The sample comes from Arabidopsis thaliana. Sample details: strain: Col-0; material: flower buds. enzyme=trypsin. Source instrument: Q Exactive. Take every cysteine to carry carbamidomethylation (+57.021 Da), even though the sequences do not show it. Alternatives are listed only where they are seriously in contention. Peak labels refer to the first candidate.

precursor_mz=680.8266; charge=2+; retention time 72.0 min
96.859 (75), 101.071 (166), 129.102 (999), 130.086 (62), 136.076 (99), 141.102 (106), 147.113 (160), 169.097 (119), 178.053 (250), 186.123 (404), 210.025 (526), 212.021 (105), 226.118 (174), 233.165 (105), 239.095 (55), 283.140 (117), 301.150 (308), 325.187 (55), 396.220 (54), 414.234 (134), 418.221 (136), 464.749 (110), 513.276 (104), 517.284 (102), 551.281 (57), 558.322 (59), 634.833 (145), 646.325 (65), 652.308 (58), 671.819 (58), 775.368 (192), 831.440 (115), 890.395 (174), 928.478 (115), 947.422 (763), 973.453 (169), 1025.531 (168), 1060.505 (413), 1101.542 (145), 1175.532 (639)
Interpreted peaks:
y3 +WGR	418.22
y4 +V	517.28
y5 +E	646.33
y6 +E	775.37
y7 +D	890.40
y8 +G	947.42
y9 +L	1060.51
y10 +D	1175.53
y11^2 +K	652.31
b2 +GK	186.12
b3 +D	301.15
b4 +L	414.23
b2-NH3	169.10
b3-H2O	283.14
b4-H2O	396.22
precursor-H2O^2	671.82
Sequences that fit:
  GKDLGDEEVWGR - high, 99%
PTMs: none
Chemical formula: C58H89N17O21
Monoisotopic mass: 1359.6419 Da
Error: -2.4 ppm
Neutral mass: 1359.639 Da
Residues whose order the peaks leave open: W10-R12